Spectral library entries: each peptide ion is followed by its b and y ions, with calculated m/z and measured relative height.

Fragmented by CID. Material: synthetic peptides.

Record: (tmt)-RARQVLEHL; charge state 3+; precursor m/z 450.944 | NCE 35
	pico m/z 269.161, int. 115 = y(2)
	pico m/z 307.208, int. 58 = b(3)++
	pico m/z 371.238, int. 19 = b(4)++
	pico m/z 386.271, int. 19 = b(1)
	pico m/z 398.203, int. 557 = y(3)
	pico m/z 420.772, int. 38 = b(5)++
	pico m/z 477.314, int. 115 = b(6)++
	pico m/z 541.835, int. 922 = b(7)++
	pico m/z 610.356, int. 999 = y(5)

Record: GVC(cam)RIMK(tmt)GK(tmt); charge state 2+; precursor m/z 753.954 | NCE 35
	pico m/z 359.180, int. 30 = b(6)++
	pico m/z 376.276, int. 829 = y(1)
	pico m/z 473.229, int. 410 = b(4)
	pico m/z 586.313, int. 370 = b(5)
	pico m/z 675.909, int. 60 = y(7)++
	pico m/z 725.444, int. 20 = y(8)++
	pico m/z 921.596, int. 410 = y(4)
	pico m/z 1034.680, int. 330 = y(5)
	pico m/z 1131.633, int. 999 = b(8)
	pico m/z 1350.811, int. 170 = y(7)

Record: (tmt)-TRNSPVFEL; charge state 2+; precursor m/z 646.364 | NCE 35
	pico m/z 331.218, int. 20 = b(1)
	pico m/z 344.701, int. 20 = b(4)++
	pico m/z 393.227, int. 20 = b(5)++
	pico m/z 408.213, int. 10 = y(3)
	pico m/z 442.761, int. 150 = b(6)++
	pico m/z 487.319, int. 20 = b(2)
	pico m/z 507.281, int. 20 = y(4)
	pico m/z 516.295, int. 300 = b(7)++
	pico m/z 580.817, int. 999 = b(8)++
	pico m/z 601.362, int. 20 = b(3)
	pico m/z 604.334, int. 30 = y(5)
	pico m/z 688.394, int. 30 = b(4)
	pico m/z 884.515, int. 130 = b(6)
	pico m/z 961.510, int. 10 = y(8)
	pico m/z 1031.583, int. 80 = b(7)
	pico m/z 1160.626, int. 20 = b(8)

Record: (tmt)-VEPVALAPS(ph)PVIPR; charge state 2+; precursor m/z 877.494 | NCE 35
	pico m/z 272.172, int. 110 = y(2)
	pico m/z 329.239, int. 40 = b(1)
	pico m/z 385.256, int. 40 = y(3)
	pico m/z 458.281, int. 150 = b(2)
	pico m/z 484.324, int. 30 = y(4)
	pico m/z 515.278, int. 10 = y(9)++
	pico m/z 555.334, int. 30 = b(3)
	pico m/z 581.377, int. 579 = y(5)
	pico m/z 648.857, int. 20 = y(12)++
	pico m/z 654.402, int. 40 = b(4)
	pico m/z 713.379, int. 20 = y(13)++
	pico m/z 725.440, int. 80 = b(5)
	pico m/z 748.375, int. 100 = y(6)
	pico m/z 838.524, int. 250 = b(6)
	pico m/z 845.428, int. 999 = y(7)
	pico m/z 909.561, int. 430 = b(7)
	pico m/z 916.465, int. 40 = y(8)
	pico m/z 1006.613, int. 10 = b(8)
	pico m/z 1029.549, int. 30 = y(9)
	pico m/z 1100.586, int. 30 = y(10)
	pico m/z 1173.612, int. 10 = b(9)
	pico m/z 1199.655, int. 70 = y(11)
	pico m/z 1270.665, int. 20 = b(10)
	pico m/z 1296.708, int. 80 = y(12)
	pico m/z 1369.733, int. 30 = b(11)
	pico m/z 1425.750, int. 10 = y(13)
	pico m/z 1482.817, int. 200 = b(12)
	pico m/z 1579.870, int. 10 = b(13)

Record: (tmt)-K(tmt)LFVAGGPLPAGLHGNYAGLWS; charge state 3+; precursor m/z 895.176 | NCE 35
	pico m/z 292.129, int. 34 = y(2)
	pico m/z 350.760, int. 34 = b(2)++
	pico m/z 424.294, int. 121 = b(3)++
	pico m/z 473.828, int. 103 = b(4)++
	pico m/z 509.347, int. 121 = b(5)++
	pico m/z 537.857, int. 121 = b(6)++
	pico m/z 559.275, int. 17 = y(10)++
	pico m/z 566.368, int. 224 = b(7)++
	pico m/z 587.428, int. 34 = b(1)
	pico m/z 614.895, int. 86 = b(8)++
	pico m/z 671.831, int. 671 = y(13)++
	pico m/z 700.512, int. 34 = b(2)
	pico m/z 719.963, int. 34 = b(10)++
	pico m/z 755.482, int. 172 = b(11)++
	pico m/z 776.899, int. 17 = y(15)++
	pico m/z 783.992, int. 189 = b(12)++
	pico m/z 805.410, int. 17 = y(16)++
	pico m/z 810.378, int. 34 = y(7)
	pico m/z 833.920, int. 34 = y(17)++
	pico m/z 840.534, int. 155 = b(13)++
	pico m/z 847.581, int. 52 = b(3)
	pico m/z 867.400, int. 86 = y(8)
	pico m/z 869.439, int. 17 = y(18)++
	pico m/z 909.064, int. 138 = b(14)++
	pico m/z 937.574, int. 52 = b(15)++
	pico m/z 946.649, int. 69 = b(4)
	pico m/z 994.596, int. 121 = b(16)++
	pico m/z 1004.458, int. 52 = y(9)
	pico m/z 1017.686, int. 69 = b(5)
	pico m/z 1074.708, int. 52 = b(6)
	pico m/z 1076.128, int. 121 = b(17)++
	pico m/z 1111.646, int. 172 = b(18)++
	pico m/z 1117.542, int. 17 = y(10)
	pico m/z 1131.729, int. 121 = b(7)
	pico m/z 1140.157, int. 310 = b(19)++
	pico m/z 1174.564, int. 52 = y(11)
	pico m/z 1196.699, int. 999 = b(20)++
	pico m/z 1341.866, int. 86 = b(9)
	pico m/z 1342.654, int. 224 = y(13)
	pico m/z 1552.791, int. 34 = y(15)
	pico m/z 1680.061, int. 17 = b(13)

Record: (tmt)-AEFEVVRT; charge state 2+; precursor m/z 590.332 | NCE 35
	pico m/z 276.167, int. 30 = y(2)
	pico m/z 301.207, int. 130 = b(1)
	pico m/z 302.177, int. 20 = y(5)++
	pico m/z 375.235, int. 50 = y(3)
	pico m/z 375.711, int. 20 = y(6)++
	pico m/z 430.250, int. 310 = b(2)
	pico m/z 440.232, int. 30 = y(7)++
	pico m/z 474.303, int. 519 = y(4)
	pico m/z 530.803, int. 999 = b(7)++
	pico m/z 577.318, int. 130 = b(3)
	pico m/z 603.346, int. 40 = y(5)
	pico m/z 706.361, int. 739 = b(4)
	pico m/z 750.414, int. 320 = y(6)
	pico m/z 805.429, int. 460 = b(5)
	pico m/z 879.457, int. 180 = y(7)
	pico m/z 904.498, int. 310 = b(6)

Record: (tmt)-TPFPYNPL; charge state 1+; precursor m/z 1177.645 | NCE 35
	pico m/z 575.339, int. 270 = b(3)
	pico m/z 603.314, int. 200 = y(5)
	pico m/z 672.392, int. 20 = b(4)
	pico m/z 750.382, int. 20 = y(6)
	pico m/z 835.455, int. 200 = b(5)
	pico m/z 847.435, int. 539 = y(7)
	pico m/z 949.498, int. 999 = b(6)
	pico m/z 1046.551, int. 130 = b(7)

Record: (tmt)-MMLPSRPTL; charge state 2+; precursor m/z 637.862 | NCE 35
	pico m/z 233.150, int. 20 = y(2)
	pico m/z 330.202, int. 110 = y(3)
	pico m/z 361.211, int. 270 = b(1)
	pico m/z 457.760, int. 20 = y(8)++
	pico m/z 473.264, int. 999 = b(6)++
	pico m/z 486.303, int. 20 = y(4)
	pico m/z 492.251, int. 470 = b(2)
	pico m/z 521.791, int. 30 = b(7)++
	pico m/z 572.314, int. 360 = b(8)++
	pico m/z 573.336, int. 270 = y(5)
	pico m/z 605.335, int. 859 = b(3)
	pico m/z 670.388, int. 549 = y(6)
	pico m/z 702.388, int. 20 = b(4)
	pico m/z 783.472, int. 240 = y(7)
	pico m/z 789.420, int. 120 = b(5)
	pico m/z 914.513, int. 410 = y(8)
	pico m/z 945.521, int. 70 = b(6)